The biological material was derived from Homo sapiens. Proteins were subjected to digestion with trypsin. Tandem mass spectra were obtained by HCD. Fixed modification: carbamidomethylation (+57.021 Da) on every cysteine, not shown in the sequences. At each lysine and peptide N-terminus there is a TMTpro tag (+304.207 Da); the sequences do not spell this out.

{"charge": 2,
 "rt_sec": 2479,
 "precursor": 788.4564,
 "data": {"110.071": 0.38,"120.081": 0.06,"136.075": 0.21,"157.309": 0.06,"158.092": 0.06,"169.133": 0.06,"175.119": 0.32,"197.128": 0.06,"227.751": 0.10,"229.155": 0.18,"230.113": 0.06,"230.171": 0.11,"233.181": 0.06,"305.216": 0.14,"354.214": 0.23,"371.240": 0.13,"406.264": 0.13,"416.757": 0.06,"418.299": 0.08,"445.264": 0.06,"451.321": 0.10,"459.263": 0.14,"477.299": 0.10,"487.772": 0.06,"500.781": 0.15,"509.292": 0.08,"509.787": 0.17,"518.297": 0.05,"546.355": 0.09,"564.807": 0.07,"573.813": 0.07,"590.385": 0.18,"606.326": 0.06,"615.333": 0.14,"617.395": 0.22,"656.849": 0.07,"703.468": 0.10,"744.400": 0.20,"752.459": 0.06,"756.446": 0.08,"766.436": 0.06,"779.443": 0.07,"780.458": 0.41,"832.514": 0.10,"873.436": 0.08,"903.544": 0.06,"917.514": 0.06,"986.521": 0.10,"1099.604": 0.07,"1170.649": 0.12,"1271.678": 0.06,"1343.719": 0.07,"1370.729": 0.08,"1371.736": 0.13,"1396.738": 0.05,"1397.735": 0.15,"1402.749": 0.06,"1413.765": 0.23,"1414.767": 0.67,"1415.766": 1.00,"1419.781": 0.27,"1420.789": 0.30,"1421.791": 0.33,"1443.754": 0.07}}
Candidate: TALLEANSTPVR, 99%
Theoretical neutral mass: 1574.8953 Da
Backbone bonds with an ion: 8 of 11
Protein's organism: Homo sapiens
Residues the ladder does not order: N7-T9, P10-V11
Assigned peaks:
| m/z | ion |
|---|---|
| 175.12 | y1 |
| 371.24 | y3 |
| 744.40 | y7 |
| 873.44 | y8 |
| 986.52 | y9 |
| 1099.60 | y10 |
| 1170.65 | y11 |
| 406.26 | b1 |
| 477.30 | b2 |
| 590.39 | b3 |
| 703.47 | b4 |
| 832.51 | b5 |
| 903.54 | b6 |
| 158.09 | y1-NH3 |
| 354.21 | y3-NH3 |
| 779.44 | precursor-H2O++ |
| 305.22 | cleaved tag |